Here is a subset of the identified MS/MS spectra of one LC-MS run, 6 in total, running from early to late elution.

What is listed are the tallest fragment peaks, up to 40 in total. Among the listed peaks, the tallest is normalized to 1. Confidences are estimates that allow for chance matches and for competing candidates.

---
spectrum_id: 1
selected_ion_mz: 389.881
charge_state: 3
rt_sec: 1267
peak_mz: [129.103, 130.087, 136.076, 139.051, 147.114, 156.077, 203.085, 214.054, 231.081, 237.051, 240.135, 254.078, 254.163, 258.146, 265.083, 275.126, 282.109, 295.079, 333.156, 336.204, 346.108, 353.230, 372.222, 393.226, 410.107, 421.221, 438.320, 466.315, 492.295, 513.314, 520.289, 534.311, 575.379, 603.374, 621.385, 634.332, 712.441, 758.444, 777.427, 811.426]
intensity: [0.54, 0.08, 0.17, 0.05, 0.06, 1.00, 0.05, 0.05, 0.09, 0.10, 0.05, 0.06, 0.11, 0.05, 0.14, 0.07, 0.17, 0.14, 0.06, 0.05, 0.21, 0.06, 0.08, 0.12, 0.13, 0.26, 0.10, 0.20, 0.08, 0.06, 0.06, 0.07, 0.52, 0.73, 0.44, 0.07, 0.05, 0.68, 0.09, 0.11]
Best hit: RTYVNMKQK
Confidence: 90%
Could also be: none close
Fragment ions:
- y_1-18, 129.103
- y_1-17, 130.087
- imm. Y, 136.076
- y_1, 147.114
- y_2-17, 258.146
- a_3, 393.226
- b_3, 421.221
- a_4, 492.295
- b_4, 520.289
- y_4, 534.311
- b_5, 634.332

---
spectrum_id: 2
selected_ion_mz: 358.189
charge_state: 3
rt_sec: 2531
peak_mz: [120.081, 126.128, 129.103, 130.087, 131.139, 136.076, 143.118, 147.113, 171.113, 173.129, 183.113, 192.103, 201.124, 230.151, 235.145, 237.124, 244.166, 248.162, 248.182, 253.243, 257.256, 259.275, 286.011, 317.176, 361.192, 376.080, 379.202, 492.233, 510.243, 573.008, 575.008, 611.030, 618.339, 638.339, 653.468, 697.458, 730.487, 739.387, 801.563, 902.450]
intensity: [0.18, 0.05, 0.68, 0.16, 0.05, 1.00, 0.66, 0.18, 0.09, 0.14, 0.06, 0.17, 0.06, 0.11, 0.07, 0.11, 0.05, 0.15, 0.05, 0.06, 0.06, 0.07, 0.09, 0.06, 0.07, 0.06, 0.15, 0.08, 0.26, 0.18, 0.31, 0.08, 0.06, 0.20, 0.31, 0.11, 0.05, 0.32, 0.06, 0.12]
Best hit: AVYTKMMTK
Confidence: 99%
Could also be: none close
Fragment ions:
- y_1-18, 129.103
- y_1-17, 130.087
- imm. Y, 136.076
- a_2, 143.118
- y_1, 147.113
- b_2, 171.113
- y_2-18, 230.151
- y_2, 248.162
- y_3-18, 361.192
- y_3, 379.202
- y_4-18, 492.233
- y_4, 510.243
- y_5, 638.339
- y_6, 739.387
- y_7, 902.450

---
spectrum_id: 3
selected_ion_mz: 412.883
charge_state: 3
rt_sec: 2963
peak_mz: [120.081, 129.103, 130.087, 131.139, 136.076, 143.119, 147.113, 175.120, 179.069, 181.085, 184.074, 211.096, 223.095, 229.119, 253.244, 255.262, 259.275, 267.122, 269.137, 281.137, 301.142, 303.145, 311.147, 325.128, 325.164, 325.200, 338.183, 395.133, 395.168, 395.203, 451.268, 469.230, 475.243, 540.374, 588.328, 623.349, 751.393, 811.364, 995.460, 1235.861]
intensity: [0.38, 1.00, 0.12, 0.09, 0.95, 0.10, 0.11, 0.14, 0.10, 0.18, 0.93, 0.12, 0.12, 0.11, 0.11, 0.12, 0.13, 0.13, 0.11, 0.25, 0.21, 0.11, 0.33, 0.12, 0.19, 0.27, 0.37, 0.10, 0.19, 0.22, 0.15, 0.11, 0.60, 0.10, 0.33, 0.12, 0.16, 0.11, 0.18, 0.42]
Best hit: KLDEYIYRH
Confidence: 99%
Could also be: none close
Fragment ions:
- imm. Y, 136.076
- b_5^2+, 325.164
- b_4-17, 469.230
- y_3, 475.243
- y_4, 588.328
- y_5, 751.393
- y_7, 995.460

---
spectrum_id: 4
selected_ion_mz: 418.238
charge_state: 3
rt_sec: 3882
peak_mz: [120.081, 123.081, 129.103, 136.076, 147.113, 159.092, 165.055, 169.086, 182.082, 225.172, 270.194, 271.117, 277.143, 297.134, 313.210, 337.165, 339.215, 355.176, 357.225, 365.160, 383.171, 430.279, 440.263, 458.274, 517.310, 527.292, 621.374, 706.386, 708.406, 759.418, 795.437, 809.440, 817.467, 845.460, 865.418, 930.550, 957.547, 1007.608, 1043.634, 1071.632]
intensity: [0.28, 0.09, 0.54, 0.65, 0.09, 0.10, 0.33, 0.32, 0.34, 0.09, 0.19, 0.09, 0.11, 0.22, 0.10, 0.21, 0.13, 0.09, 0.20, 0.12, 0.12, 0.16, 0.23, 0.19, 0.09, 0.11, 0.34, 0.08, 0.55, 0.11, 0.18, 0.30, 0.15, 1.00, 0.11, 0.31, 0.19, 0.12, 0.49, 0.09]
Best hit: RLSTSSGRLLY
Confidence: 99%
Could also be: none close
Fragment ions:
- imm. Y, 136.076
- y_1, 182.082
- b_2, 270.194
- b_3-18, 339.215
- b_3, 357.225
- a_4, 430.279
- b_4-18, 440.263
- b_4, 458.274
- b_5-18, 527.292
- y_5, 621.374
- y_6, 708.406
- y_7, 795.437
- a_8, 817.467
- b_8, 845.460
- a_10, 1043.634
- b_10, 1071.632

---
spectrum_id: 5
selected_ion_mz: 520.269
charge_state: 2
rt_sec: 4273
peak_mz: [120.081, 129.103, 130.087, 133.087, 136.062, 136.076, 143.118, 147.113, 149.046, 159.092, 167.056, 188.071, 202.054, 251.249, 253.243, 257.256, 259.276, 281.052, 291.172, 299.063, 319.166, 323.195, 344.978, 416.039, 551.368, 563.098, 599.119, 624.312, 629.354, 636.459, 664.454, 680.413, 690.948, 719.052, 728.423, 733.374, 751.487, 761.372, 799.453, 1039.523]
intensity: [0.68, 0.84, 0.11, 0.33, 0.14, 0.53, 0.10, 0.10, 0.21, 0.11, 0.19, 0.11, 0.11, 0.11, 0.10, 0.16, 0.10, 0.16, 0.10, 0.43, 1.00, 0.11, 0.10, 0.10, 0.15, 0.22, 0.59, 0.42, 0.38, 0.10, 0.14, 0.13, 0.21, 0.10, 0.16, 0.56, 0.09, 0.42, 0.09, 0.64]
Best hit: [-17.0265]-QEAVGRHIF
Confidence: 99%
Could also be: none close
Fragment ions:
- imm. F, 120.081
- b_6, 624.312
- y_5, 629.354
- y_6, 728.423
- a_7, 733.374
- b_7, 761.372
- y_7, 799.453

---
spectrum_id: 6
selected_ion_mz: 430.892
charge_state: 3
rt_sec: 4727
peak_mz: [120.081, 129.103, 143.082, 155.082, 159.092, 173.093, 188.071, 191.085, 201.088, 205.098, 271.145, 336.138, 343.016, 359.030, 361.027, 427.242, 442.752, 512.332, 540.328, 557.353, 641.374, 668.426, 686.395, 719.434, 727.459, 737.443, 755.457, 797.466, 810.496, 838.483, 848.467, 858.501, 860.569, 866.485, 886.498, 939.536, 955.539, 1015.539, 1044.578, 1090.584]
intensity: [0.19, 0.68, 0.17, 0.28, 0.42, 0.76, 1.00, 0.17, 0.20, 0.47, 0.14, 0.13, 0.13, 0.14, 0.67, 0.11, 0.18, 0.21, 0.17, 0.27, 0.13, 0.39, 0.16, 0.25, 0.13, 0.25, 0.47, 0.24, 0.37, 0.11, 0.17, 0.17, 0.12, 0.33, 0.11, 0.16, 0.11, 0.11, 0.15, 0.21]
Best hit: AEGVRNIKSMW
Confidence: 90%
Could also be: none close
Fragment ions:
- imm. W, 159.092
- a_2, 173.093
- b_2, 201.088
- y_1, 205.098
- y_2, 336.138
- internal GVRN, 427.242
- internal RNIK, 512.332
- b_9, 955.539
- y_9, 1090.584

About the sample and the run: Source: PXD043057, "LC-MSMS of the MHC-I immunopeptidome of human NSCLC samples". The sample material stems from Homo sapiens. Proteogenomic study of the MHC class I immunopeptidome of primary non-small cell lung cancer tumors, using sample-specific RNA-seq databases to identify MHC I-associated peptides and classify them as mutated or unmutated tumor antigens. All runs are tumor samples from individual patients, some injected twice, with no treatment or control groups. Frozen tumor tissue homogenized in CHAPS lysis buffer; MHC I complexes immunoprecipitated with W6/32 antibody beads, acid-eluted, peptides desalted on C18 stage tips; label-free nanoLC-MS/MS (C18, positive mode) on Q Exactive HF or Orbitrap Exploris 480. Experimental condition: material: lung tumor tissue; clinical group: non-small cell lung carcinoma; extract: MHC class I immunoprecipitation (W6/32), eluted peptides. Enzyme: none (no digestion step).